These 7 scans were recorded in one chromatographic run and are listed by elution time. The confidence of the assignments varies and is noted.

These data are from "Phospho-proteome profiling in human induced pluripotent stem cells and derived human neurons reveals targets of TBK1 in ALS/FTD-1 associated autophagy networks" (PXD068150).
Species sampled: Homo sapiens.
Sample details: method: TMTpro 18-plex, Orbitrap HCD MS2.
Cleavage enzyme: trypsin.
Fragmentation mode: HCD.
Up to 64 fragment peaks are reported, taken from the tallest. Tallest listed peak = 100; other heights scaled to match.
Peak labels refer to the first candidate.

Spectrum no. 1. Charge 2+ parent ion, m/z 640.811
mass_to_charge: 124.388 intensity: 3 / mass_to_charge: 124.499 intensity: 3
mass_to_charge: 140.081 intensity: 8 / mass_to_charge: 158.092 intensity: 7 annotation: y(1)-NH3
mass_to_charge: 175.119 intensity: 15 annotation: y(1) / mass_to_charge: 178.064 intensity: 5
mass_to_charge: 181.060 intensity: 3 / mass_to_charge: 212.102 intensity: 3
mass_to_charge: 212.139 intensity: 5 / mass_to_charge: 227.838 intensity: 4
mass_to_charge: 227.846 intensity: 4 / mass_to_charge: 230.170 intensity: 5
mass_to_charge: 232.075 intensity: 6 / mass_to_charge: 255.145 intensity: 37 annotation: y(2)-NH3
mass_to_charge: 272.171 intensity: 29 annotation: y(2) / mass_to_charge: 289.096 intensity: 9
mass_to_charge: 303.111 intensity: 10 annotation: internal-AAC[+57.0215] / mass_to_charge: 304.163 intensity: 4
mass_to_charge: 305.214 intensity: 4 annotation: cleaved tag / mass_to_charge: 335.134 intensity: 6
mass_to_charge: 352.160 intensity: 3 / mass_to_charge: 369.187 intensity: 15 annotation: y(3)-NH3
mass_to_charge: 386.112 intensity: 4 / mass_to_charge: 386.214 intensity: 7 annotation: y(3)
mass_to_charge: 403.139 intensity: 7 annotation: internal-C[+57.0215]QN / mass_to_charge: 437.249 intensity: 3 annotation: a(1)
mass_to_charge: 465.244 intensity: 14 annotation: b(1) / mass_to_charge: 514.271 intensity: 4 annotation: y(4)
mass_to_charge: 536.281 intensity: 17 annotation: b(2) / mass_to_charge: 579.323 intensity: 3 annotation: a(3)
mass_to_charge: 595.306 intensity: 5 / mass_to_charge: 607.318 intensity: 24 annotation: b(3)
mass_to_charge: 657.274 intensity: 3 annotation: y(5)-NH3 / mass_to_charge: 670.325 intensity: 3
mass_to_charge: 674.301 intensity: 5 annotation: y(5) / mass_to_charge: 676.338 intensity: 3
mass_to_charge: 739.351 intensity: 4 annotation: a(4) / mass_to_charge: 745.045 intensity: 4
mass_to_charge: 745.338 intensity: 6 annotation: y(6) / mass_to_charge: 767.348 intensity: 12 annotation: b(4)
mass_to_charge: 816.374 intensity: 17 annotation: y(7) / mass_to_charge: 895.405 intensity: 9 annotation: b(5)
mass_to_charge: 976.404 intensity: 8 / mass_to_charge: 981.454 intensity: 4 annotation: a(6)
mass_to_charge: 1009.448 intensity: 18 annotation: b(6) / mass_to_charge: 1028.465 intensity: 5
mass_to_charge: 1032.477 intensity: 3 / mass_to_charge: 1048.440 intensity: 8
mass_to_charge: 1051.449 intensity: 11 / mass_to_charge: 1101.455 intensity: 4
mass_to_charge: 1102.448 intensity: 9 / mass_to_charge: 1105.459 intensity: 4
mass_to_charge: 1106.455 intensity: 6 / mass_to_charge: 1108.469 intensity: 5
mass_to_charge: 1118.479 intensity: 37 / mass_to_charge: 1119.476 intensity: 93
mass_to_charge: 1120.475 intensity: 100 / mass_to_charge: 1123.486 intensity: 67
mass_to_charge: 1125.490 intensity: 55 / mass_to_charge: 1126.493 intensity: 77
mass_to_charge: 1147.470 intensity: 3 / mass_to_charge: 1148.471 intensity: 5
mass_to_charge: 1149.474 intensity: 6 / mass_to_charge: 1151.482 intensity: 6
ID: [+304.2071]-C[+57.0215]AAC[+57.0215]QNPR
Chance of being right: 99%
Mods: a TMTpro tag on the N-terminus, carbamidomethylation on C1 and carbamidomethylation on C4
Chemical formula: C44[13C]7H86N16[15N]2O16S2

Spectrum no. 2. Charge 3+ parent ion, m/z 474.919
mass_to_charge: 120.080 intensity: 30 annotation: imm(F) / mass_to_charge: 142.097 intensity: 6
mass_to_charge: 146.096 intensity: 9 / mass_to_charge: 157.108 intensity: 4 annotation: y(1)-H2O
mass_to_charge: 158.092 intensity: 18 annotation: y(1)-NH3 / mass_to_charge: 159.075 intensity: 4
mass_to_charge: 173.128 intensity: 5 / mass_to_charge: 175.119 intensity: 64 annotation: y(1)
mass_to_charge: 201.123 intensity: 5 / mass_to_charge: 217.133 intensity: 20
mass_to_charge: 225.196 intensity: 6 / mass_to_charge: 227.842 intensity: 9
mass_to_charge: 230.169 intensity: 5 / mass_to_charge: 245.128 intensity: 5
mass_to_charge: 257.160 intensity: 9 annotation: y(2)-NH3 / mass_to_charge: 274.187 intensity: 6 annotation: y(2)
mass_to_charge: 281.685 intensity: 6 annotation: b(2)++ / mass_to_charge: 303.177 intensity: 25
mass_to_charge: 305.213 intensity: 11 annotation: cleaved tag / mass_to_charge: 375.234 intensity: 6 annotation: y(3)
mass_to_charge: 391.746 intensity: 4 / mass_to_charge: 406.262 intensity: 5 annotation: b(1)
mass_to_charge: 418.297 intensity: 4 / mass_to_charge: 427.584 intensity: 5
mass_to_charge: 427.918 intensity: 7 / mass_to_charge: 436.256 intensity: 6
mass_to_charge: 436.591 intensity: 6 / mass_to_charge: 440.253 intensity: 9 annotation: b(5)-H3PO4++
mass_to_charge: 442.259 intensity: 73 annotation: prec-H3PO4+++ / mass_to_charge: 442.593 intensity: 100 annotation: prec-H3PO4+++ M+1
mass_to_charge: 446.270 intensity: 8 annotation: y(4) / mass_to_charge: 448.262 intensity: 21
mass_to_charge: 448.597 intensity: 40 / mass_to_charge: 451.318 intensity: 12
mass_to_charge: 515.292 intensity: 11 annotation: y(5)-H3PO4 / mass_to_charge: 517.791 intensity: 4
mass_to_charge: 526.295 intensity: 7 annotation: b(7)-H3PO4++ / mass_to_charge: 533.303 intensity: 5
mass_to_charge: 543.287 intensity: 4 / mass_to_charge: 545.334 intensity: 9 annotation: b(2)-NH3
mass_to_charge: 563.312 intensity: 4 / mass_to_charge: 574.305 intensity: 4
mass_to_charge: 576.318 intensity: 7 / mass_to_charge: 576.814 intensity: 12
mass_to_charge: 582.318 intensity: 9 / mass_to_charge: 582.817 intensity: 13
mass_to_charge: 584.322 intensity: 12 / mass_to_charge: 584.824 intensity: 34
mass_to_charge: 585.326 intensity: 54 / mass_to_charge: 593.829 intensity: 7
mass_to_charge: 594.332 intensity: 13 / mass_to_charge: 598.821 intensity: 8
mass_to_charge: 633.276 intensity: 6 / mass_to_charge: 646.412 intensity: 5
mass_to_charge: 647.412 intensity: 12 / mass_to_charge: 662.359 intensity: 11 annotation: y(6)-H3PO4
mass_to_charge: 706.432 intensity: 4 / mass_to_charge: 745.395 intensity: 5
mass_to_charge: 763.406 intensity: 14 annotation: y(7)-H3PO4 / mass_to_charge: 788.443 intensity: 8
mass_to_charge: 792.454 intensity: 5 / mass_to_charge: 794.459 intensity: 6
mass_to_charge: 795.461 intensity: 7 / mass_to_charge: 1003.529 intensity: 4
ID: [+304.2071]-TRTFS[+79.9663]ATVR
Chance of being right: 80%
Not ruled out: [+304.2071]-TRT[+79.9663]FSATVR 15%
Same sequence; the site is what is uncertain.

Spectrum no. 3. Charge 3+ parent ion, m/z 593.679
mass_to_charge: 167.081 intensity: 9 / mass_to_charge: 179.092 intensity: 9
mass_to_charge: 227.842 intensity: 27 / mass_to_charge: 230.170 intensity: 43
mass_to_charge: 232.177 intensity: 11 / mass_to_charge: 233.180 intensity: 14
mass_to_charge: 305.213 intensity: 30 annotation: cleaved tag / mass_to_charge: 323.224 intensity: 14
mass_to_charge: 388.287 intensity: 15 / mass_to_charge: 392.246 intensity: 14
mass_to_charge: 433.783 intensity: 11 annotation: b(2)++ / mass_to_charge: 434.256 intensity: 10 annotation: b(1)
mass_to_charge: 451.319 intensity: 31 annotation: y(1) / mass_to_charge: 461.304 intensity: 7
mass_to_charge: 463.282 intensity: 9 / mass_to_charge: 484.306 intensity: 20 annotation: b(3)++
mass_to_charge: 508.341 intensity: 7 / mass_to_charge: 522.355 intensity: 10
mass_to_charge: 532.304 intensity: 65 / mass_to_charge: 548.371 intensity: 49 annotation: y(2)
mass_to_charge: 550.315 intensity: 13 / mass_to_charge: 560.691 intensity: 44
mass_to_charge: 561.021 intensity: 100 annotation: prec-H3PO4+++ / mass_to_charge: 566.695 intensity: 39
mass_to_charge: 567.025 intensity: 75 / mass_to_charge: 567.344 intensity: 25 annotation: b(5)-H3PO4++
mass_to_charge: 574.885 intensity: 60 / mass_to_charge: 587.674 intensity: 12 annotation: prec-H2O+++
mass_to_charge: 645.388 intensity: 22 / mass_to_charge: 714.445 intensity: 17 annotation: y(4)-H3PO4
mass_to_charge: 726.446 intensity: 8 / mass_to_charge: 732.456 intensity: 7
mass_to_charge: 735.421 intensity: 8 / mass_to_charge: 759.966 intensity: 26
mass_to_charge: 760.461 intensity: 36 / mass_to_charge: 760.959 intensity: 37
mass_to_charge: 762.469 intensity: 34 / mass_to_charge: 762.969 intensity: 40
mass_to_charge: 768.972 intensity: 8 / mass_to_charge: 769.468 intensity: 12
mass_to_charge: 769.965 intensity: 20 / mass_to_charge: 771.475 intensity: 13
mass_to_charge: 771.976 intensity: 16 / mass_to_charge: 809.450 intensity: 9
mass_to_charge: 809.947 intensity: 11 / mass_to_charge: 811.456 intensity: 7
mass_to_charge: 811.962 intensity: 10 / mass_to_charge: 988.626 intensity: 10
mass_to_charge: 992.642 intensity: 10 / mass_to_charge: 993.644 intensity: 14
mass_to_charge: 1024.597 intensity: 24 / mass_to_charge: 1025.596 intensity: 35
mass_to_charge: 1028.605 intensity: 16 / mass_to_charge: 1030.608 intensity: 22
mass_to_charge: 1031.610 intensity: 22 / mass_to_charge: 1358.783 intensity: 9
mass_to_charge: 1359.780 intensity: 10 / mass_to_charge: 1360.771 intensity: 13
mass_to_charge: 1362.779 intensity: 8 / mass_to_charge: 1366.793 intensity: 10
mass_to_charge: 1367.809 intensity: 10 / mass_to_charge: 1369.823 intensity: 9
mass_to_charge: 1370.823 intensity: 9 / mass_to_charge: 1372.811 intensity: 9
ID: [+304.2071]-EK[+304.2071]TPS[+79.9663]PK[+304.2071]
Chance of being right: 85%
Not ruled out: [+304.2071]-EK[+304.2071]T[+79.9663]PSPK[+304.2071] 10%
Same sequence; the site is what is uncertain.
Mods: a TMTpro tag on the N-terminus, a TMTpro tag on K2, phosphorylation on S5 and a TMTpro tag on K7
Chemical formula: C58[13C]21H135N12[15N]6O24P

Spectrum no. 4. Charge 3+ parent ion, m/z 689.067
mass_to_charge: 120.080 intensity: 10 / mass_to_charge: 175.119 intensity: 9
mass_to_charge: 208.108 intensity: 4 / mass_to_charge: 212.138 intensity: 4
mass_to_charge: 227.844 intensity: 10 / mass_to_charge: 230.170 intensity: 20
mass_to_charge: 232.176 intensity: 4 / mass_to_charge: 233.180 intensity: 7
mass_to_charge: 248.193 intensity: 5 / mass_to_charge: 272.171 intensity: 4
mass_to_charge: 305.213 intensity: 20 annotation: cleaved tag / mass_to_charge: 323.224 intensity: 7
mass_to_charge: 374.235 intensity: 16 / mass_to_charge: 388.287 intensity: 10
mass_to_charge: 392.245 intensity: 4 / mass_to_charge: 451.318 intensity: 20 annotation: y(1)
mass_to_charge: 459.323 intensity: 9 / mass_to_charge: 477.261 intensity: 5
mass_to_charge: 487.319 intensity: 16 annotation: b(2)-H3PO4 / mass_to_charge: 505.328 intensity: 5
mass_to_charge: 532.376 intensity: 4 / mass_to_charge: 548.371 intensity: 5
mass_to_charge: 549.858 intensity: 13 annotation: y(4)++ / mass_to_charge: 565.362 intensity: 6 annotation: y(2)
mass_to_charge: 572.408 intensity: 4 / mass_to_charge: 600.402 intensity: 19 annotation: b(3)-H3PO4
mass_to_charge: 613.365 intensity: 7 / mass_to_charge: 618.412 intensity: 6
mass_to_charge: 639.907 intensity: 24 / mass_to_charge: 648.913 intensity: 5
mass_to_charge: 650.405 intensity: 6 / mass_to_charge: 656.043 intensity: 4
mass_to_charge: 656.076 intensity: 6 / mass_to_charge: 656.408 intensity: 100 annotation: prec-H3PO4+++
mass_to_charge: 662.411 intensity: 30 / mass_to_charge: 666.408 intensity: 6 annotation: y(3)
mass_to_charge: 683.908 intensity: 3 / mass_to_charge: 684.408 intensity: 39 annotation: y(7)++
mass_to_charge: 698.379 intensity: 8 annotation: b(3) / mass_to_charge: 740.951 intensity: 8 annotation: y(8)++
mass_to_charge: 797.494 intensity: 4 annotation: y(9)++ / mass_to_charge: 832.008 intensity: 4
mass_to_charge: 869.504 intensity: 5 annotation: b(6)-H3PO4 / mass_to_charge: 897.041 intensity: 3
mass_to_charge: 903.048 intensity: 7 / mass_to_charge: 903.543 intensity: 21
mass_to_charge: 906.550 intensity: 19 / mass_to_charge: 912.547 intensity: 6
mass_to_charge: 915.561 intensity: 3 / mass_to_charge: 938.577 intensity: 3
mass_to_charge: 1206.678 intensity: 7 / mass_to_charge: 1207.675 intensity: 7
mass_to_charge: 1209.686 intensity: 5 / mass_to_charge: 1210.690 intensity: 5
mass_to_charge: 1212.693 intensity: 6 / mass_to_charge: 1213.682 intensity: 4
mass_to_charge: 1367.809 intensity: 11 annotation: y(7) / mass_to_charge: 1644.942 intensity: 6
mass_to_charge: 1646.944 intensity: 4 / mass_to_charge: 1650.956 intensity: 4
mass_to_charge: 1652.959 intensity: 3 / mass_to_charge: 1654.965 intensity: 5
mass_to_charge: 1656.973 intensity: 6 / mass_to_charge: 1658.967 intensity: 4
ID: [+304.2071]-S[+79.9663]ILPGDK[+304.2071]TNK[+304.2071]
Chance of being right: 99%
Mods: a TMTpro tag on the N-terminus, phosphorylation on S1, a TMTpro tag on K7 and a TMTpro tag on K10
Chemical formula: C70[13C]21H157N16[15N]6O28P

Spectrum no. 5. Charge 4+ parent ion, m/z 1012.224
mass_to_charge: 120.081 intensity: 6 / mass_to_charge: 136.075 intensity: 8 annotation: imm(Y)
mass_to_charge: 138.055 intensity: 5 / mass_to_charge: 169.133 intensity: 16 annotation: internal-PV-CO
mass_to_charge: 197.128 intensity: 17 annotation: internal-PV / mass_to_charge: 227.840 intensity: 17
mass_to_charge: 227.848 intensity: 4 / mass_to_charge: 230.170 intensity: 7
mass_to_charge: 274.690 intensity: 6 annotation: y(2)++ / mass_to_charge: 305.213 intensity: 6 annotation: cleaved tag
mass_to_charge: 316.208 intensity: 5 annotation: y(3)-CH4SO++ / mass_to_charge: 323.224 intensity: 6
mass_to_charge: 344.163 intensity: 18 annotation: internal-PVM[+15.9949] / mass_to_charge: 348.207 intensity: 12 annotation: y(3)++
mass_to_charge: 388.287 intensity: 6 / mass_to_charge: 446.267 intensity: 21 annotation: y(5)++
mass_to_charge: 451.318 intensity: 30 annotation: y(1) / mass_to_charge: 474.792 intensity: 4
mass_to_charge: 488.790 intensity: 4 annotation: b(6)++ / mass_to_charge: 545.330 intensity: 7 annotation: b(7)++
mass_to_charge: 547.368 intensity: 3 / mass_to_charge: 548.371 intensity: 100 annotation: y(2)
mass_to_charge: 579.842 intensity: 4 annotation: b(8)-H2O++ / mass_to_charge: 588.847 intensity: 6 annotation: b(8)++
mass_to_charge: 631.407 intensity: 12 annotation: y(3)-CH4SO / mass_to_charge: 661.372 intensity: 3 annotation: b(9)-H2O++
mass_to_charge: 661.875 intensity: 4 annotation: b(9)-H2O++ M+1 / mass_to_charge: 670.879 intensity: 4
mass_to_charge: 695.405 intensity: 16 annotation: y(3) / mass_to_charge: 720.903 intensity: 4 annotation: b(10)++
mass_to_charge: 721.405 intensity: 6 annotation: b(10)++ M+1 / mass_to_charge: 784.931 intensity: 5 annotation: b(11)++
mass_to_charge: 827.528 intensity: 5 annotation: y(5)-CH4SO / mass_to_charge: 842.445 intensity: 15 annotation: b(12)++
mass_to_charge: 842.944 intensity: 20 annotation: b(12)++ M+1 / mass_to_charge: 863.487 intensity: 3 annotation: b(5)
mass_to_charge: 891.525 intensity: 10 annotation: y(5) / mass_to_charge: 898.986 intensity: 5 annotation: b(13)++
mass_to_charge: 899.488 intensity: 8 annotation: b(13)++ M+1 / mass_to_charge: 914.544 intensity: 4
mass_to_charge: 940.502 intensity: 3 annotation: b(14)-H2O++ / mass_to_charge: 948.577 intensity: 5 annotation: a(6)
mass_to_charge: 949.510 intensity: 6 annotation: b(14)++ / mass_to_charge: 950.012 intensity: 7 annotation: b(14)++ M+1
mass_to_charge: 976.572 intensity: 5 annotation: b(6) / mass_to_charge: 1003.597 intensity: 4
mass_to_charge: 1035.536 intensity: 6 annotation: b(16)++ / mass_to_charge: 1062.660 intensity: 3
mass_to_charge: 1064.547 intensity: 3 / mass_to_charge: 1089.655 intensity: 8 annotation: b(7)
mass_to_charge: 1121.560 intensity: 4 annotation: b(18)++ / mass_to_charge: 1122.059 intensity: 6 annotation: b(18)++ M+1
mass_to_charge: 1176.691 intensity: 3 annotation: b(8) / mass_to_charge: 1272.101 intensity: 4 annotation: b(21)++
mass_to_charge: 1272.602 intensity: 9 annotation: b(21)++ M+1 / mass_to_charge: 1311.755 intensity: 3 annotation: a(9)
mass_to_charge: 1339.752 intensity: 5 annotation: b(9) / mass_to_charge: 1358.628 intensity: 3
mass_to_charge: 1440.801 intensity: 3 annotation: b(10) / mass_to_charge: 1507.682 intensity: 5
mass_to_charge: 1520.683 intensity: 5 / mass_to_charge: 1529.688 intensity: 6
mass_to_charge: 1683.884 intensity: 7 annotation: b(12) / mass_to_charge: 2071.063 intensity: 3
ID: [+304.2071]-REVSSLLSYTQDLTGDGDGEDGDGSDT[+79.9663]PVM[+15.9949]PK[+304.2071]
Chance of being right: 65%
Not ruled out: [+304.2071]-REVSSLLSYTQDLTGDGDGEDGDGS[+79.9663]DTPVM[+15.9949]PK[+304.2071] 30%
Same sequence; the site is what is uncertain.

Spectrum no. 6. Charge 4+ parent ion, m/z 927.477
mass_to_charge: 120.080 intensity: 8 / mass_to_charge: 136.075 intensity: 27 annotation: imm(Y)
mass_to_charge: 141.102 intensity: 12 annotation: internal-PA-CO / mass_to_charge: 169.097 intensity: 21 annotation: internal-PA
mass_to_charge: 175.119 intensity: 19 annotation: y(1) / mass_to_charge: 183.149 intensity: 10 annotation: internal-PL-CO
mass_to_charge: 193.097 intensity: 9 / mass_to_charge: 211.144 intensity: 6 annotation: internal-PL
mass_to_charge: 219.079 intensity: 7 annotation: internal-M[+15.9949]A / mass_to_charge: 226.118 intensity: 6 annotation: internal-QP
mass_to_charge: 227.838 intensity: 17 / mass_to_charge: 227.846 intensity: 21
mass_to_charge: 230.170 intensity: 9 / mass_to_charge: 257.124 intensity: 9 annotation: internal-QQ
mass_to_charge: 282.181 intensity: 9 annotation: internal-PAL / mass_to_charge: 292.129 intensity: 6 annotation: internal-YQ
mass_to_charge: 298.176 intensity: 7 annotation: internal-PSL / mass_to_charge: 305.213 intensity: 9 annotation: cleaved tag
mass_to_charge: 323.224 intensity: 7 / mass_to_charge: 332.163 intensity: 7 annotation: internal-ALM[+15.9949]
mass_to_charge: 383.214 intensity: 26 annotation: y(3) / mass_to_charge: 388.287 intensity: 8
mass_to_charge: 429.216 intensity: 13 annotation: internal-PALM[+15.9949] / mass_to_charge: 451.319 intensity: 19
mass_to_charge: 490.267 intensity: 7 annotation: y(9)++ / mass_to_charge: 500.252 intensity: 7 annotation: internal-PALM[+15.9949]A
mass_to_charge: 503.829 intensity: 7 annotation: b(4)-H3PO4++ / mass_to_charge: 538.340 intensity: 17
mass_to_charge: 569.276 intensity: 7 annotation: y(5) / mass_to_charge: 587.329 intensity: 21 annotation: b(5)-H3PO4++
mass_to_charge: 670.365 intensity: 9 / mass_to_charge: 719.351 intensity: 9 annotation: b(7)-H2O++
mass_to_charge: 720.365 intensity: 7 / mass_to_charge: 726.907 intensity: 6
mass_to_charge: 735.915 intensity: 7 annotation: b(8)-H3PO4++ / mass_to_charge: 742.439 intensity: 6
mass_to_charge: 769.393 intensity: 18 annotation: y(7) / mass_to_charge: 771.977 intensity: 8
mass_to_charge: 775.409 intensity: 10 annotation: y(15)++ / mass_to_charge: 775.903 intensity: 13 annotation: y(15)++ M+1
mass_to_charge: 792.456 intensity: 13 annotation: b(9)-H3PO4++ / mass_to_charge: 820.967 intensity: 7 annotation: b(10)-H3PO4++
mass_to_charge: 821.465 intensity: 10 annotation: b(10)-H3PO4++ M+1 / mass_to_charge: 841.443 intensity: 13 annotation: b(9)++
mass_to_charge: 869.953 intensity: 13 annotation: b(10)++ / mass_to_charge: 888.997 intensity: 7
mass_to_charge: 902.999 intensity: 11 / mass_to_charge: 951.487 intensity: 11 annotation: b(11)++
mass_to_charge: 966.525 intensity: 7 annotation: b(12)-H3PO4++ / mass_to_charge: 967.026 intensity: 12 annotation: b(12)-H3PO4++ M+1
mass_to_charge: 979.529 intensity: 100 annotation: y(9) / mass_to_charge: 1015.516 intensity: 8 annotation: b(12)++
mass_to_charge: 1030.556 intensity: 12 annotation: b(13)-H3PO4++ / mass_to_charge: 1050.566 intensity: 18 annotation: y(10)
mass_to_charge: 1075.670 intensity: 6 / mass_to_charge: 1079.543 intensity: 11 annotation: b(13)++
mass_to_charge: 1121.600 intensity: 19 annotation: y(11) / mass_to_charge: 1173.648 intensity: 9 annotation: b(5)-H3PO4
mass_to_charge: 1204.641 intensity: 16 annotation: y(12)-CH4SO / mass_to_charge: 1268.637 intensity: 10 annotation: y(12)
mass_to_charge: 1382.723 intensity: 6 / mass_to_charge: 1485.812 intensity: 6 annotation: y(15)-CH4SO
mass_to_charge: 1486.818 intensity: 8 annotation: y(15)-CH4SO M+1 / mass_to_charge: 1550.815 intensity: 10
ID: [+304.2071]-S[+79.9663]K[+304.2071]SLS[+79.9663]PSLLGYQQPALM[+15.9949]AAPLSLADAHR
Chance of being right: 70%
Not ruled out: [+304.2071]-SK[+304.2071]S[+79.9663]LS[+79.9663]PSLLGYQQPALM[+15.9949]AAPLSLADAHR 25%
Same sequence; the site is what is uncertain.

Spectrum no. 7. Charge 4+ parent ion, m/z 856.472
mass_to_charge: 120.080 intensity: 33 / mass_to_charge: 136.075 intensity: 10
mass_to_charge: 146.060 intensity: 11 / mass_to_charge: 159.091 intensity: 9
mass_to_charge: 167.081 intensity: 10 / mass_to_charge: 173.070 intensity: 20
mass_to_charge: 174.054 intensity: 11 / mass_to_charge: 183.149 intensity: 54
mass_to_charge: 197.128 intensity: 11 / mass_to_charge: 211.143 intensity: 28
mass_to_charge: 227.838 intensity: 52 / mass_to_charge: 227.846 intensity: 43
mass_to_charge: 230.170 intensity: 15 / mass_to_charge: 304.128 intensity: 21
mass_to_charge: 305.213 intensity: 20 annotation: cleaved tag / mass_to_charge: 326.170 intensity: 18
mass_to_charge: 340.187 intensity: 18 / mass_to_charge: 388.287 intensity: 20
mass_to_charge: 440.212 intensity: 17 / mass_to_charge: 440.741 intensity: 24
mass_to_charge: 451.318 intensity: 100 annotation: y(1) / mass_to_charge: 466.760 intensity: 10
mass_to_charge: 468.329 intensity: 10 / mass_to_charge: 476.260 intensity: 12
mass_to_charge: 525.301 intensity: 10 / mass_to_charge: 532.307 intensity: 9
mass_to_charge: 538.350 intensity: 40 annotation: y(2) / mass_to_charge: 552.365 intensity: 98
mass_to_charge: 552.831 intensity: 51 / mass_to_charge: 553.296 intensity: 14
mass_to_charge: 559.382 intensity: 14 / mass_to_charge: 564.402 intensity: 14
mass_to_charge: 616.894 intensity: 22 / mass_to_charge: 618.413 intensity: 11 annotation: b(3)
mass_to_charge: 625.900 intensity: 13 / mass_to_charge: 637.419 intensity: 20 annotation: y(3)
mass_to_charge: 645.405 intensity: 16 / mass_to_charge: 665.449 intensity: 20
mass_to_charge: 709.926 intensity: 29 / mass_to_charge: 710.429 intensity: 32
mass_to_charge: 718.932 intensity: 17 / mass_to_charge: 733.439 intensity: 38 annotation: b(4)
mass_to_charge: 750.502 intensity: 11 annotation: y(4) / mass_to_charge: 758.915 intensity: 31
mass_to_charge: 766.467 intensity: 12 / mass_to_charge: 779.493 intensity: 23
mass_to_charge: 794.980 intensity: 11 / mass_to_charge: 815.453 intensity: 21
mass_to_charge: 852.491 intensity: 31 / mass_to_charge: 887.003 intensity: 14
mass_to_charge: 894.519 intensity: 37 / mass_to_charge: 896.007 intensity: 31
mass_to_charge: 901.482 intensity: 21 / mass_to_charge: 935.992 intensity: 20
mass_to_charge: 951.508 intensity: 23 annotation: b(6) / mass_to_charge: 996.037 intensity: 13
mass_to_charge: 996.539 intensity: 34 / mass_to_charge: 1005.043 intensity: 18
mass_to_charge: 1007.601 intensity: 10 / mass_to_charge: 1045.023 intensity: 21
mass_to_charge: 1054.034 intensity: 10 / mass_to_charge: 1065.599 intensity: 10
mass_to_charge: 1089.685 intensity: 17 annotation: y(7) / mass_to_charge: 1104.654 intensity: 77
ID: [+304.2071]-TLVDM[+15.9949]ALTSPLQDDSINQAPLEIVSK[+304.2071]
Chance of being right: 90%
Mods: a TMTpro tag on the N-terminus, oxidation on M5 and a TMTpro tag on K26
Chemical formula: C137[13C]14H254N32[15N]4O50S